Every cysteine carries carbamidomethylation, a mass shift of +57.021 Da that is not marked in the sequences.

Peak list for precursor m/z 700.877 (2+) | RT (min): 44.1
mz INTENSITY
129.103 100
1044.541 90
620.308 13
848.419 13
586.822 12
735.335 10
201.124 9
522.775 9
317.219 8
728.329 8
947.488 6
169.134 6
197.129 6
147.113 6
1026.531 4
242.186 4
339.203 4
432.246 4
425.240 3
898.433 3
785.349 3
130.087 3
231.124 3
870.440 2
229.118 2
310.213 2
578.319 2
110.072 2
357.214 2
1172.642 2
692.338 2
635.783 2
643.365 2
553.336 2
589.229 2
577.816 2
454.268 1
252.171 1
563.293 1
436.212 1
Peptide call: DLKPVIDGMDGIK, 99%
Modifications: none
Elemental formula: C61H105N15O20S
Calculated monoisotopic mass: 1399.7381 Da
Protein match: Protein kinase C zeta type (PRKCZ, Q05513)
Location: 230-242
Observed mass: 1399.739 Da
Annotated peaks:
| m/z | ion |
|---|---|
| 129.103 | y1-H2O+ |
| 130.087 | y1-NH3+ |
| 147.113 | y1+ |
| 169.134 | internal PV-CO |
| 197.129 | internal PV |
| 201.124 | a2+ |
| 229.118 | b2+ |
| 242.186 | y2-H2O+ |
| 310.213 | internal PVI |
| 317.219 | y3+ |
| 339.203 | b3-H2O+ |
| 357.214 | b3+ |
| 425.240 | internal PVID |
| 432.246 | y4+ |
| 454.268 | b4+ |
| 522.775 | y10++ |
| 553.336 | b5+ |
| 577.816 | y11-H2O++ |
| 578.319 | y11-H2O++ 13C |
| 586.822 | y11++ |
| 620.308 | y6+ |
| 643.365 | y12++ |
| 735.335 | y7+ |
| 848.419 | y8+ |
| 947.488 | y9+ |
| 1026.531 | y10-H2O+ |
| 1044.541 | y10+ |
| 1172.642 | y11+ |

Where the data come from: Sampled organism(s): Homo sapiens. Peptides were fragmented with HCD.